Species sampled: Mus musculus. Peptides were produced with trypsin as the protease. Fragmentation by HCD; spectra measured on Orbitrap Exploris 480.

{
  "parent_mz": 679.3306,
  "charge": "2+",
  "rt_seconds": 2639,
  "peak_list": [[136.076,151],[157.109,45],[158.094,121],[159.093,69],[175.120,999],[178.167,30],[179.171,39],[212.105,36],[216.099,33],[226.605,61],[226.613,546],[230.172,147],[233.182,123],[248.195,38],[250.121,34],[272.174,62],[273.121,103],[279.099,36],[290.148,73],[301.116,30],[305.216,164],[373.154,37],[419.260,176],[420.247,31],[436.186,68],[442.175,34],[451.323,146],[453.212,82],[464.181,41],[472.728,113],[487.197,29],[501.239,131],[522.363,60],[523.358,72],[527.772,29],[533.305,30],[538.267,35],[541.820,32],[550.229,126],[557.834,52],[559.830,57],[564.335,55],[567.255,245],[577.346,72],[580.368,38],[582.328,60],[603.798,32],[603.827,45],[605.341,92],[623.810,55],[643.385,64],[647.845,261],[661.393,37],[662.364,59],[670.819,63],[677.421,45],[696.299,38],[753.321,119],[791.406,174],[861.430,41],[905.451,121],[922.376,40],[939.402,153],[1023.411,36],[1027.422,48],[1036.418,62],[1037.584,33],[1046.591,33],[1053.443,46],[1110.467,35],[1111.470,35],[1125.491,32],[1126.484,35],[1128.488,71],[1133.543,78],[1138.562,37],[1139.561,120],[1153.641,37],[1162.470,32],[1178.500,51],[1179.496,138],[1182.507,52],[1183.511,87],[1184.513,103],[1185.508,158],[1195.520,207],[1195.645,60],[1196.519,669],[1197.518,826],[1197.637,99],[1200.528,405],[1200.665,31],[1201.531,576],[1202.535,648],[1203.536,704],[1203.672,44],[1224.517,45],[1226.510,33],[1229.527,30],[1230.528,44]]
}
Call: [+304.2071]-NWGENYDR, 0.99
PTMs: a TMTpro tag on the N-terminus
Elemental formula: C53[13C]7H85N15[15N]2O19
Calculated monoisotopic mass: 1356.6383 Da
Error: +6.1 ppm
Bond coverage: 7 of 7
Annotated peaks: 136.076 is imm. Y; 157.109 is y1-H2O; 158.094 is y1-NH3; 159.093 is imm. W; 175.120 is y1; 273.121 is y2-NH3; 290.148 is y2; 301.116 is internal-GEN; 305.216 is tag ion; 373.154 is internal-WGE; 419.260 is b1; 436.186 is y3-NH3; 453.212 is y3; 464.181 is internal-GENY; 487.197 is internal-WGEN; 550.229 is y4-NH3; 567.255 is y4; 577.346 is a2; 605.341 is b2; 662.364 is b3; 670.819 is prec-NH3 2+; 696.299 is y5; 753.321 is y6; 791.406 is b4; 905.451 is b5; 922.376 is y7-NH3; 939.402 is y7